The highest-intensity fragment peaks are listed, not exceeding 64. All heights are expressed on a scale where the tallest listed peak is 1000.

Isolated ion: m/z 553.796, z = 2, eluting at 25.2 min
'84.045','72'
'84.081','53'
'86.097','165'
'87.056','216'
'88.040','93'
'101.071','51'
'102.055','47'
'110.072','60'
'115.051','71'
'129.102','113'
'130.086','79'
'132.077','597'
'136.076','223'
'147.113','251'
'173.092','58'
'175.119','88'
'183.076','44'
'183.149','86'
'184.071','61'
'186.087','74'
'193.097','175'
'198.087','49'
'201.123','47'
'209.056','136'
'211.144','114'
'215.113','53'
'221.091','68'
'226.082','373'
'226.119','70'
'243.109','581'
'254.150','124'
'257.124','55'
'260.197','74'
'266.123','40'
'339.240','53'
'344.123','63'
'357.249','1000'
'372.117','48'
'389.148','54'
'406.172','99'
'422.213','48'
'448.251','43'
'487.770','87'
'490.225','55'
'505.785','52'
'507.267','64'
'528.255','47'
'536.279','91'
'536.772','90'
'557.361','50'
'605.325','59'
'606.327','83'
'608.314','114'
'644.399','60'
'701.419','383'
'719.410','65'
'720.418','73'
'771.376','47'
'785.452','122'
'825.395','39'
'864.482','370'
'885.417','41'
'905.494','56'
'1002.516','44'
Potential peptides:
- NQYGSSIPLK, probability 99%
PTMs: none; Chemical formula: C49H79N13O16; Monoisotopic mass: 1105.5768 Da; Explained intensity: 62%; Backbone bonds with an ion: 7 of 9; Neutral mass: 1105.577 Da
Peaks accounted for: imm. Q-NH3 (84.045), imm. K-NH3 (84.081), imm. L/I (86.097), a1 (87.056), imm. Q (101.071), y1-H2O (129.102), y1-NH3 (130.086), imm. Y (136.076), y1 (147.113), int. IP-CO (183.149), int. YG-CO (193.097), int. SI (201.123), int. IP (211.144), a2 (215.113), int. YG (221.091), b2-NH3 (226.082), b2 (243.109), y2 (260.197), y3-H2O (339.240), y3 (357.249), b3-NH3 (389.148), b3 (406.172), y9-H2O 2+ (487.770), y5 (557.361), y6 (644.399), y7 (701.419), y8 (864.482)

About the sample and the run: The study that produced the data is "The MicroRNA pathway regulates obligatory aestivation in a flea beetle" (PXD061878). The material is from Psylliodes chrysocephalus. Experimental condition: material: whole body, adult females (pool of 4). Protease used: trypsin. Acquisition: HCD on Q Exactive.